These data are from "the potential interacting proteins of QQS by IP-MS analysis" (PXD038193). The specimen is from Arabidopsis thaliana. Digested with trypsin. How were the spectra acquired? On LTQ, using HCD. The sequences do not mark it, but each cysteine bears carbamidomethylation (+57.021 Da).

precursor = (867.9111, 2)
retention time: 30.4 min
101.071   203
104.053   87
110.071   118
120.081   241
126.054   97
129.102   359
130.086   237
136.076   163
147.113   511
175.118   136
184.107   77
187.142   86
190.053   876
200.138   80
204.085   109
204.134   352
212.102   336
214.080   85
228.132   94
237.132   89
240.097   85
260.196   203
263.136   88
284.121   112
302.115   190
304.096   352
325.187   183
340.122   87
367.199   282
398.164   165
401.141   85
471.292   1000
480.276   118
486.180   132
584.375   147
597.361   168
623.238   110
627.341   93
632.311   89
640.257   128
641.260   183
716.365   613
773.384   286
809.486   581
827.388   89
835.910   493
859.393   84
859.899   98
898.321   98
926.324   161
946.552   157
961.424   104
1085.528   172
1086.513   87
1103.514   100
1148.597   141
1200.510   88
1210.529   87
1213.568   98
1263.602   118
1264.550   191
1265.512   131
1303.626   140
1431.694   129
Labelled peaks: 147.113 is y1 +K, 260.196 is y2 +I, 471.292 is y4 +PN, 584.375 is y5 +L, 809.486 is y7 +PQ, 946.552 is y8 +H, 1148.597 is y10 +SD, 632.311 is y11++ +D, 716.365 is y13++ +PA, 773.384 is y14++ +N, 190.053 is b1 +[Acetyl]-M[Oxidation], 304.096 is b2 +N, 926.324 is b8, 129.102 is y1-H2O, 130.086 is y1-NH3, 240.097 is b2-CH4SO, 835.910 is parent-CH4SO++, 859.393 is parent-NH3++, 184.107 is internal-NP-CO, 200.138 is internal-NI-CO, 212.102 is internal-NP, 228.132 is internal-NI, 325.187 is internal-LPN, 340.122 is internal-SDH, 398.164 is internal-NPAD, 486.180 is internal-PADSD, 623.238 is internal-PADSDH, 101.071 is imm(Q), 104.053 is imm(M), 110.071 is imm(H), 859.899 is parent-NH3++ M+1
Rank 1: [Acetyl]-M[Oxidation]NPADSDHPQLPNIK (prob. 0.99)
Chemical formula: C73H115N21O26S | Precursor error: +1.9 ppm | Backbone bonds with an ion: 10 of 14 | Neutral mass: 1733.808 Da